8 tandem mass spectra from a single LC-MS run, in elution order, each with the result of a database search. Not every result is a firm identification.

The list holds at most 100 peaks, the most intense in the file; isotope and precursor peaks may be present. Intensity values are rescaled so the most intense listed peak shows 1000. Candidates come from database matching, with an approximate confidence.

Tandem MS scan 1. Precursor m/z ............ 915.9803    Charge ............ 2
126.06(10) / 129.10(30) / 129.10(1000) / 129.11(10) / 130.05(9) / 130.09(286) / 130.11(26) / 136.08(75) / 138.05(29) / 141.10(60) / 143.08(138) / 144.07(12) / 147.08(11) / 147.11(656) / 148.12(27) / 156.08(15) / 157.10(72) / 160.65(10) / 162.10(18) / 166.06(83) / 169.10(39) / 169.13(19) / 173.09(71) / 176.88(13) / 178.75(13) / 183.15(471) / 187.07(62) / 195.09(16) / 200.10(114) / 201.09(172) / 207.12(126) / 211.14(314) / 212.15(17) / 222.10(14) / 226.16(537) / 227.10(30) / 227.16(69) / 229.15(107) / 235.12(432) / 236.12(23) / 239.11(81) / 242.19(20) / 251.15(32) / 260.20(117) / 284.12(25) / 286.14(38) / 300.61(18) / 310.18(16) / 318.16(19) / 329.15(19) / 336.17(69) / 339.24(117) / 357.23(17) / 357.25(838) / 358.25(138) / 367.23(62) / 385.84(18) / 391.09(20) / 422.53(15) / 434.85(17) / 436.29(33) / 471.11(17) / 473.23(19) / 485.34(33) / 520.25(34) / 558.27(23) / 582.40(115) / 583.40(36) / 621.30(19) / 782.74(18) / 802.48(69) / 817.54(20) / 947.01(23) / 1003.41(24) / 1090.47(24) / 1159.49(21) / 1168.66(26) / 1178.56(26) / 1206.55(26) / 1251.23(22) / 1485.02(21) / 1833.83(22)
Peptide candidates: none found

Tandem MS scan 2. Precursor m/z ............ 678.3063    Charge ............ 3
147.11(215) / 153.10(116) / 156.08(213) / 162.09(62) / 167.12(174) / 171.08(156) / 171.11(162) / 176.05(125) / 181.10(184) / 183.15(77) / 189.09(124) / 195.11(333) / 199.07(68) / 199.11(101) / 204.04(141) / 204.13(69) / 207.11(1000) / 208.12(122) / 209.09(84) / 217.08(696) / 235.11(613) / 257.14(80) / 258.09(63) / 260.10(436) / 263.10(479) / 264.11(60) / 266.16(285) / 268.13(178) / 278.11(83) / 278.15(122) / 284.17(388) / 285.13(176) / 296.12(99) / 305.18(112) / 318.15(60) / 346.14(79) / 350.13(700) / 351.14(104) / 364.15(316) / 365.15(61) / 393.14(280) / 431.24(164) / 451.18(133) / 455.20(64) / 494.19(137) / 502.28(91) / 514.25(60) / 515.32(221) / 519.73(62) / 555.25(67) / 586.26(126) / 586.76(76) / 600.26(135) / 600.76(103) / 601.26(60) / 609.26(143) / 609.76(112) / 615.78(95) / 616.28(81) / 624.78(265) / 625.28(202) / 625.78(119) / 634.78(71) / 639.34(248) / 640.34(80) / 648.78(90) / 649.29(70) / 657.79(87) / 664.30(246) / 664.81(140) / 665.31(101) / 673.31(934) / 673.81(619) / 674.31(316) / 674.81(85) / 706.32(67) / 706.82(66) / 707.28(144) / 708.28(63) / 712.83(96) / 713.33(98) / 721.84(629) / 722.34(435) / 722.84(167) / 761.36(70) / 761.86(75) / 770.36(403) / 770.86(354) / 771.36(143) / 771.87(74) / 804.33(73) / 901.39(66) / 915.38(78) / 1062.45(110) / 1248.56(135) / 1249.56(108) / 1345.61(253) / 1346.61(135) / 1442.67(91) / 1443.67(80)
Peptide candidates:
#1 [+43.0058]-SFDTPPPPMEHDHAFHK - good, 85%
Bond coverage: 11 of 16
Order not fixed by the main ion series: S1-F2, P8-D12
Labelled peaks:
y11++ 673.31
y12++ 721.84
y11++ 13C 673.81
b2-H2O+ 260.10
y12++ 13C 722.34
y13++ 770.36
y2+ 284.17
y13++ 13C 770.86
FDT internal 364.15
y11++ 13C2 674.31
y2-H2O+ 266.16
b3+ 393.14
y10++ 624.78
y11+ 1345.61
y5+ 639.34
y11-H2O++ 664.30
y1+ 147.11
y10++ 13C 625.28
y12++ 13C2 722.84
y3+ 431.24
PPMEHD internal 707.28
y13++ 13C2 771.36
y11-H2O++ 13C 664.81
b4+ 494.19
y10+ 1248.56
y11+ 13C 1346.61
y10++ 13C2 625.78
y10+ 13C 1249.56
y11-H2O++ 13C2 665.31
y12-H2O++ 13C 713.33
y12-H2O++ 712.83
y10-H2O++ 615.78
y12+ 1442.67
y4+ 502.28
y11++ 13C3 674.81
b2+ 278.11
y10-H2O++ 13C 616.28
y5+ 13C 640.34
y12+ 13C 1443.67
FDT-H2O internal 346.14
y13-H2O++ 13C 761.86
y13++ 13C3 771.87
y13-H2O++ 761.36
PPME internal 455.20
PPMEHD internal 13C 708.28
FDT internal 13C 365.15

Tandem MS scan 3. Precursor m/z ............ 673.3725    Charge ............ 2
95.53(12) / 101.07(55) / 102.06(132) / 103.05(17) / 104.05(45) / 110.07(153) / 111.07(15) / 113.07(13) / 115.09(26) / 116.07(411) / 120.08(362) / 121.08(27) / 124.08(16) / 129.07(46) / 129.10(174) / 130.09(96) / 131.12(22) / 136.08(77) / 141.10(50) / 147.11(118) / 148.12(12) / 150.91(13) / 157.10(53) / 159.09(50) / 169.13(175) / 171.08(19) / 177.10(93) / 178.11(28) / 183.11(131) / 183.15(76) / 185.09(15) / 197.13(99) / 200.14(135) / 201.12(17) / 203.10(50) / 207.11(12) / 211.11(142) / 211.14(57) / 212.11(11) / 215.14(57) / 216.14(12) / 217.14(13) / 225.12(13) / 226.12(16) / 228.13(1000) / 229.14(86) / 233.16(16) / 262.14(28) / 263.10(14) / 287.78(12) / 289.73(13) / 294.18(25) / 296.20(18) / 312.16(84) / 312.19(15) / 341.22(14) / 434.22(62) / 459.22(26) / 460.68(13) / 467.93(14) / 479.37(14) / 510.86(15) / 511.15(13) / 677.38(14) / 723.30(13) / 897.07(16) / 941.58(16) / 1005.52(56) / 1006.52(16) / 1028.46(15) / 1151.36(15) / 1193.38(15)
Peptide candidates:
#1 INLPVDFITADK - tentative, 60%
Labelled peaks:
b2+ 228.13
imm F 120.08
PV-CO internal 169.13
y1-H2O+ 129.10
b2-NH3+ 211.11
a2+ 200.14
y1+ 147.11
PV internal 197.13
y1-NH3+ 130.09
b2+ 13C 229.14
PVD internal 312.16
LP-CO internal 183.15
y4+ 434.22
LP internal 211.14
IT internal 215.14
y9+ 1005.52
y2+ 262.14
imm F 13C 121.08
PVDF internal 459.22
y9+ 13C 1006.52
DF internal 263.10
b3+ 341.22
y1+ 13C 148.12
IT internal 13C 216.14
b2-NH3+ 13C 212.11

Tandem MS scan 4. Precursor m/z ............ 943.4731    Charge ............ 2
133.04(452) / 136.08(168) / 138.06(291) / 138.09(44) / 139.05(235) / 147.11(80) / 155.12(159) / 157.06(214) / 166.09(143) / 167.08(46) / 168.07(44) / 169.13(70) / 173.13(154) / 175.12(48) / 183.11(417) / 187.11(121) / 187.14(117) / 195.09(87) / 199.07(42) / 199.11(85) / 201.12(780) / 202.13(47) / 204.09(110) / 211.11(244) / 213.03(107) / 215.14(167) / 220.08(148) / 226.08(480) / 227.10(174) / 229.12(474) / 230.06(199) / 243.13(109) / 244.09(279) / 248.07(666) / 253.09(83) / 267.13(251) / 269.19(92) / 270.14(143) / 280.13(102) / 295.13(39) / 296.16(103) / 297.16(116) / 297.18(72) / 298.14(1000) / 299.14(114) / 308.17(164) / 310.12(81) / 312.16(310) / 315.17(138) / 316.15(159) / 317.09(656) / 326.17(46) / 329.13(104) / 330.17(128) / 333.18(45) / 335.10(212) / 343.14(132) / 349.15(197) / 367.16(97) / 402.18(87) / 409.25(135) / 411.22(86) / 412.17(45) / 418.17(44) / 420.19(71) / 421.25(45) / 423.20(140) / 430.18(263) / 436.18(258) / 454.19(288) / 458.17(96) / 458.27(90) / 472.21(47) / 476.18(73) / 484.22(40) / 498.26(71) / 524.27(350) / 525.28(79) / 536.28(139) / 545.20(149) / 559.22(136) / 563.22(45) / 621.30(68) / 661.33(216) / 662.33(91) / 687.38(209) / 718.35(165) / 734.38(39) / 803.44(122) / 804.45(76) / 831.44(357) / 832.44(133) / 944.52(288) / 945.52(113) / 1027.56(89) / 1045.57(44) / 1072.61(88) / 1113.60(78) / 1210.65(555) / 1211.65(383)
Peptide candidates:
#1 EVSC[+57.0215]SIPPTIDHGIITF - firm, 99%
Bond coverage: 9 of 16
Order not fixed by the main ion series: E1-V2, P8-D11, H12-I15
Labelled peaks:
b3-H2O+ 298.14
a2+ 201.12
SC[+57.0215]S-H2O internal 317.09
y11+ 1210.65
b2+ 229.12
imm C(cam) 133.04
y11+ 13C 1211.65
PPTID internal 524.27
TID-H2O internal 312.16
y2+ 267.13
b2-H2O+ 211.11
PPTIDH internal 661.33
SC[+57.0215]S internal 335.10
y6+ 687.38
HGI internal 308.17
b3+ 316.15
b5-H2O+ 545.20
y1+ 166.09
IDHG internal 423.20
IPPT internal 409.25
TID internal 330.17
b3-H2O+ 13C 299.14
PPT internal 296.16
b4-H2O+ 458.17
PPTIDH internal 13C 662.33
DHG internal 310.12
PPTID internal 13C 525.28
y10+ 1113.60
b4+ 476.18
PTIDHG internal 621.30
a2+ 13C 202.13
b5+ 563.22
HGII internal 421.25

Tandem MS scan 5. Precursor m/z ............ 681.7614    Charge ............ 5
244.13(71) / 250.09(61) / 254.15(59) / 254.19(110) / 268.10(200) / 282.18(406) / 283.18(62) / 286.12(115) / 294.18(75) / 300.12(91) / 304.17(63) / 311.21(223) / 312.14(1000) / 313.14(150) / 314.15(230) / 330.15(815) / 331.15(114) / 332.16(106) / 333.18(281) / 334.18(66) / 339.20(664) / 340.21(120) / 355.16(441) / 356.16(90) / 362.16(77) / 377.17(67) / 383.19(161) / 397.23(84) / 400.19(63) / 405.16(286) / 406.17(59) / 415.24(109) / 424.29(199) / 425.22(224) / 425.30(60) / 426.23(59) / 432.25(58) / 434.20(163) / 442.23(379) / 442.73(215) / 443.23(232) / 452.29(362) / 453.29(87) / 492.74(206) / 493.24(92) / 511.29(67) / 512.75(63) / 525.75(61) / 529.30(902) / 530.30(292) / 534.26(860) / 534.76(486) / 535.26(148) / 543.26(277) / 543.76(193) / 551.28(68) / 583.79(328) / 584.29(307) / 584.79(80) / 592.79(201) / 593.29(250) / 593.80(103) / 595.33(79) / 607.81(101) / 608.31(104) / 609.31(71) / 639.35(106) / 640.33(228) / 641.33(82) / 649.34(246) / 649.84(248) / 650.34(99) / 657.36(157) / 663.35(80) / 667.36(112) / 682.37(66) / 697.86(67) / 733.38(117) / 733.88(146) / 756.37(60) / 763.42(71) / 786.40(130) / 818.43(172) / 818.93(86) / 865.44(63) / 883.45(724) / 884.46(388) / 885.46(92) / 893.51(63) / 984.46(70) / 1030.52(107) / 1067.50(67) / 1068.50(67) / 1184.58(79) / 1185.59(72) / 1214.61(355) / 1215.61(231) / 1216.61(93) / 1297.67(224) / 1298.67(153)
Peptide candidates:
#1 [+43.0058]-SHHPPQGTVTVLPALGLPMTLPSFPEQPVGEK - fair, 80%
Labelled peaks:
PMT-H2O internal 312.14
y5+ 529.30
b10-H2O++ 534.26
PMT internal 330.15
y8+ 883.45
PALG internal 339.20
b10-H2O++ 13C 534.76
b6-H2O++ 355.16
LPA internal 282.18
y8+ 13C 884.46
y8++ 442.23
PALGL internal 452.29
y11+ 1214.61
b11-H2O++ 583.79
b11-H2O++ 13C 584.29
y5+ 13C 530.30
b3+ 405.16
y3+ 333.18
b10++ 543.26
b11++ 13C 593.29
b12++ 13C 649.84
b12++ 649.34
LPMT internal 443.23
y11+ 13C 1215.61
PSF-H2O internal 314.15
y6-NH3+ 640.33
b12+ 1297.67
y8++ 13C 442.73
b9++ 492.74
b11++ 592.79
b2+ 268.10
b10++ 13C 543.76
b16++ 818.43
b8-H2O++ 434.20
PVGE internal 383.19
y6+ 657.36
b12+ 13C 1298.67
PMT-H2O internal 13C 313.14
b10-H2O++ 13C2 535.26
b14++ 13C 733.88
y7+ 786.40
PALG internal 13C 340.21
b14++ 733.38
PMT internal 13C 331.15
y9+ 1030.52
PSF internal 332.16
y6-H2O+ 639.35
PEQPVG internal 608.31
b11++ 13C2 593.80
y11++ 607.81
b12++ 13C2 650.34
y11+ 13C2 1216.61
b9++ 13C 493.24
y8+ 13C2 885.46
PALGL internal 13C 453.29
b16++ 13C 818.93
y6-NH3+ 13C 641.33
b11-H2O++ 13C2 584.79
b11+ 1184.58
b11+ 13C 1185.59
PEQPVG internal 13C 609.31
b22+++ 763.42
b9+ 984.46
PEQPV internal 551.28
y5-H2O+ 511.29
b10-H2O+ 13C 1068.50
a3+ 377.17
b13++ 697.86
b10-H2O+ 1067.50
y3+ 13C 334.18
y8-H2O+ 865.44
LPA internal 13C 283.18
b2-H2O+ 250.09
b3+ 13C 406.17
PVG internal 254.15
y4+ 432.25

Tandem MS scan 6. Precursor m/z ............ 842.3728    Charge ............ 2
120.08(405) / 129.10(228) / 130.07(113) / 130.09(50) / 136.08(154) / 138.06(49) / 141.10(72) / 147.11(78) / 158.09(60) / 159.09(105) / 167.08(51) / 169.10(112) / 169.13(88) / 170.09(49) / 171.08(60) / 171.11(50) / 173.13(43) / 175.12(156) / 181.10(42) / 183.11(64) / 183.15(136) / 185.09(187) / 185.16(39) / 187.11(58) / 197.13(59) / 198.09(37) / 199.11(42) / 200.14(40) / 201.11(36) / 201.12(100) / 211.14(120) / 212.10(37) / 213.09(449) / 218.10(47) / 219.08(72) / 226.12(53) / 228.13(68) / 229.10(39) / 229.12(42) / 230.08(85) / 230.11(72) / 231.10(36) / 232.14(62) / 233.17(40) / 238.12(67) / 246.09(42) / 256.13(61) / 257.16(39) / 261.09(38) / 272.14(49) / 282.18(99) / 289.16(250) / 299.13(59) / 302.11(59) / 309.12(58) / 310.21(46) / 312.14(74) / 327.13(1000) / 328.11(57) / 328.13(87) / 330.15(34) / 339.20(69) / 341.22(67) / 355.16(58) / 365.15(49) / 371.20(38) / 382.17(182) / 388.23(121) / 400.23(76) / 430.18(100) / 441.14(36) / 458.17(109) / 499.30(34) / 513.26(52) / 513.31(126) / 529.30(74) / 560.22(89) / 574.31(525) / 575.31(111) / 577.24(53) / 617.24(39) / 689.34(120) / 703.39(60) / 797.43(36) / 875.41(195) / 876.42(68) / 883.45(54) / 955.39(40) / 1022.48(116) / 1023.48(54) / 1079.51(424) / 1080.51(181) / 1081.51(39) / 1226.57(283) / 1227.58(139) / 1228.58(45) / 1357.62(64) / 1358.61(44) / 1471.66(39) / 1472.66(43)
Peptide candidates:
#1 PDNMFGFWDWVGGR - firm, 99%
Bond coverage: 12 of 13
Order not fixed by the main ion series: P1-D2
Labelled peaks:
b3+ 327.13
y5+ 574.31
b2+ 213.09
y9+ 1079.51
imm F 120.08
y10+ 1226.57
y3+ 289.16
y7+ 875.41
a2+ 185.09
y9+ 13C 1080.51
y1+ 175.12
y10+ 13C 1227.58
y4+ 388.23
y6+ 689.34
y8+ 1022.48
y5+ 13C 575.31
b4+ 458.17
imm W 159.09
a4+ 430.18
b3+ 13C 328.13
DN internal 230.08
y7+ 13C 876.42
y11+ 1357.62
y2+ 232.14
y1-NH3+ 158.09
a3+ 299.13
WD internal 302.11
b3-H2O+ 309.12
y8+ 13C 1023.48
y3-NH3+ 272.14
NM-CO internal 218.10
y10+ 13C2 1228.58
y12+ 13C 1472.66
NM internal 246.09
y9+ 13C2 1081.51
y12+ 1471.66
y4-NH3+ 371.20
b4-NH3+ 441.14

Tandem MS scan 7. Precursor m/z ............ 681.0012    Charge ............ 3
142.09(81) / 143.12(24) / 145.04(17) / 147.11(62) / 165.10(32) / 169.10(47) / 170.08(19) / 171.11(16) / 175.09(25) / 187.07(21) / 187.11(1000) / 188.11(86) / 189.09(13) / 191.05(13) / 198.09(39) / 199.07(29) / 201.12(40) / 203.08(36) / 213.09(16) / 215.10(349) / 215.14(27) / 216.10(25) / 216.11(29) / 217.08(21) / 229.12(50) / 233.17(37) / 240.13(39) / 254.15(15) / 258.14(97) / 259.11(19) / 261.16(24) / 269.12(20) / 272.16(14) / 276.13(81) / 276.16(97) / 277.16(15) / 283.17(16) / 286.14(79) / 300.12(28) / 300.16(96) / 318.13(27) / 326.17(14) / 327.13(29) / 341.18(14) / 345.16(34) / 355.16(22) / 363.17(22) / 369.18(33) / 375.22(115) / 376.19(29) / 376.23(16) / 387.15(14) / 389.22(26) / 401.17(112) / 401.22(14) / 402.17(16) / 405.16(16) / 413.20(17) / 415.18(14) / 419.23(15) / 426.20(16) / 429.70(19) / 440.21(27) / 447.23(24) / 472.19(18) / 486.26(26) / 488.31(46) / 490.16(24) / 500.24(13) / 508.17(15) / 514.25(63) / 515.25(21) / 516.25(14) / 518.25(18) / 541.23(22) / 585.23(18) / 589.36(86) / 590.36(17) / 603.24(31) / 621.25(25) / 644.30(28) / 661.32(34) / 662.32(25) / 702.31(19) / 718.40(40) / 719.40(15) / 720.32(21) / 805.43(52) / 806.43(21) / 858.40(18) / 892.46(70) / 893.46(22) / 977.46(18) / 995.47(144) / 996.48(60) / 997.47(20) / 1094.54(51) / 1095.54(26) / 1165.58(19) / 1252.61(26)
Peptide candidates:
#1 DVADLFQSAVCSSETLVEK - firm, 99%
Bond coverage: 17 of 18
Order not fixed by the main ion series: D1-V2
Labelled peaks:
a2+ 187.11
b2+ 215.10
y9+ 995.47
y3+ 375.22
b4+ 401.17
a3+ 258.14
y2+ 276.16
ADL internal 300.16
a2+ 13C 188.11
y5+ 589.36
FQ internal 276.13
b3+ 286.14
y8+ 892.46
b5+ 514.25
y1+ 147.11
y9+ 13C 996.48
y7+ 805.43
y10+ 1094.54
DL internal 229.12
y4+ 488.31
DL-CO internal 201.12
y6+ 718.40
QS-H2O internal 198.09
LF-CO internal 233.17
VC internal 203.08
b6+ 661.32
FQS-H2O internal 345.16
b2+ 13C 216.11
SE-H2O internal 199.07
DLF internal 376.19
SET-H2O internal 300.12
TL internal 215.14
SET internal 318.13
y12+ 1252.61
y10+ 13C 1095.54
LFQ internal 389.22
a5+ 486.26
VC-CO internal 175.09
QS internal 216.10
b6+ 13C 662.32
VA-CO internal 143.12
LF internal 261.16
ADLF internal 447.23
y8+ 13C 893.46
FQS internal 363.17
SE internal 217.08
y7+ 13C 806.43
b5+ 13C 515.25
AD internal 187.07
y9+ 13C2 997.47
y11+ 1165.58
y9-H2O+ 977.46
b8-H2O+ 858.40
y5+ 13C 590.36
SSET internal 405.16
VA internal 171.11
y3+ 13C 376.23
b4+ 13C 402.17
y2+ 13C 277.16
y6+ 13C 719.40
SE-CO internal 189.09
CS internal 191.05

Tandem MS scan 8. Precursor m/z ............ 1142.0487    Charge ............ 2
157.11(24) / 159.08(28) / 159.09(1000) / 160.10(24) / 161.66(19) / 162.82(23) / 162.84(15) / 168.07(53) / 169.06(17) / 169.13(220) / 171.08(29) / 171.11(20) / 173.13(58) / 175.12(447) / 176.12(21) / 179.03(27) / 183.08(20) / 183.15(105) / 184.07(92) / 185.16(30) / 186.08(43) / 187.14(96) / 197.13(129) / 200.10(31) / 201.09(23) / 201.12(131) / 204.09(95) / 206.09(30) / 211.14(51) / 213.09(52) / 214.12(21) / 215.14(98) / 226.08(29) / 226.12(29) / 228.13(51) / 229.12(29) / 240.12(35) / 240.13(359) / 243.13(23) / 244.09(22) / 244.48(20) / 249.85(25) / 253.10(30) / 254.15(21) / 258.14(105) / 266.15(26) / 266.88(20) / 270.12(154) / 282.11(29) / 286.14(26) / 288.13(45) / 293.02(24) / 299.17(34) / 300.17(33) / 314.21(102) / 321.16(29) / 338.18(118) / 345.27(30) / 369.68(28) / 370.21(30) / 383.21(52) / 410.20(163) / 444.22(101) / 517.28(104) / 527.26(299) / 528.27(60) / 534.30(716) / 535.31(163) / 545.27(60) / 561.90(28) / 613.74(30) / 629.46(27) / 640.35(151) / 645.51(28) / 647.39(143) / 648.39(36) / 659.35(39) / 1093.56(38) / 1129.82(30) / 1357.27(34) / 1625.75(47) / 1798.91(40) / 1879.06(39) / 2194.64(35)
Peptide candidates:
#1 [+43.0058]-TLWTIMEGTDQMWLPVYR - tentative, 40%
Labelled peaks:
imm W 159.09
y4+ 534.30
y1+ 175.12
b2-H2O+ 240.13
b4-H2O+ 527.26
PV-CO internal 169.13
y4+ 13C 535.31
WT-H2O internal 270.12
b5-H2O+ 640.35
y5+ 647.39
PV internal 197.13
y2+ 338.18
b2+ 258.14
LP-CO internal 183.15
y4-NH3+ 517.28
b3+ 444.22
TI internal 215.14
TI-CO internal 187.14
b4+ 545.27
MWLP internal 528.27
LP internal 211.14
y13+ 1625.75
WT internal 288.13
y5+ 13C 648.39
LW internal 300.17
y2-NH3+ 321.16
GT internal 159.08
y1-H2O+ 157.11
imm W 13C 160.10
DQ internal 244.09
y1+ 13C 176.12

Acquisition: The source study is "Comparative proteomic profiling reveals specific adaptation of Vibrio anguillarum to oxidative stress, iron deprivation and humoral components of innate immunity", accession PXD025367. Cultures in LB with 2% salt (LBs20) at 25°C harvested at several OD600 values or grown in M9va with salmon serum; pellet and secretome separated, bead homogenization, TCA precipitation, trypsin digestion, nanoLC-MS/MS on Ultimate 3000 with Q Exactive. The proteins were cleaved with trypsin. MS instrument: Q Exactive | fragmentation: HCD.